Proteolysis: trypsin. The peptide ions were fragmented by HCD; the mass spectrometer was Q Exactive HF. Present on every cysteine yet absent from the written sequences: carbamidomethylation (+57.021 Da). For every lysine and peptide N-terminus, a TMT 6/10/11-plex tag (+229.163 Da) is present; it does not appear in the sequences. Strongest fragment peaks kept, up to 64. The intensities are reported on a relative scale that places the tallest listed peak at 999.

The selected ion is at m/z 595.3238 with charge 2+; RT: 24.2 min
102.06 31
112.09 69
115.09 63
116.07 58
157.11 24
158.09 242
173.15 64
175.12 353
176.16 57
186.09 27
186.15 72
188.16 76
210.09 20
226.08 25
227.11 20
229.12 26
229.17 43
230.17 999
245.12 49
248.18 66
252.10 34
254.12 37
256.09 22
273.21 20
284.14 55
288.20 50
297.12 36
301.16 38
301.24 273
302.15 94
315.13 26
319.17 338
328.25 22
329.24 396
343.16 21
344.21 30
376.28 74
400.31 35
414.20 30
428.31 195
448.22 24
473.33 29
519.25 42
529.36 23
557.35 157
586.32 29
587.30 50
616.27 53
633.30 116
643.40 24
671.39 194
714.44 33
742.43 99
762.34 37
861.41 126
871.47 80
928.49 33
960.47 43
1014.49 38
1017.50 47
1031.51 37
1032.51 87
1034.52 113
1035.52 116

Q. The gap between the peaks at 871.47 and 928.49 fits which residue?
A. The observed gap, 57.02, agrees with the residue mass of glycine (G), 57.02.

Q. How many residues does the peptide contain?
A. It has 9 residues.

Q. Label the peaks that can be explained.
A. 102.06 [imm(E)] | 112.09 [imm(R-NH3)] | 157.11 [y1-H2O] | 158.09 [y1-NH3] | 175.12 [y1] | 186.09 [internal NA] | 229.12 [internal VE] | 230.17 [tag ion] | 245.12 [y2-NH3] | 297.12 [internal ENA-H2O] | 301.16 [y3-H2O] | 301.24 [a1] | 302.15 [y3-NH3] | 315.13 [internal ENA] | 319.17 [y3] | 329.24 [b1] | 343.16 [internal VEN] | 400.31 [a2] | 414.20 [internal VENA] | 428.31 [b2] | 448.22 [y4] | 519.25 [y5] | 529.36 [a3] | 557.35 [b3] | 586.32 [p-H2O++] | 616.27 [y6-NH3] | 633.30 [y6] | 643.40 [a4] | 671.39 [b4] | 714.44 [a5] | 742.43 [b5] | 762.34 [y7] | 861.41 [y8] | 871.47 [b6] | 928.49 [b7]

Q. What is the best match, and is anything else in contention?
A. VVENAEGSR
P(correct): 99%

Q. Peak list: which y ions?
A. y1, y3, y4, y5, y6, y7 and y8.

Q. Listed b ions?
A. b1, b2, b3, b4, b5, b6 and b7.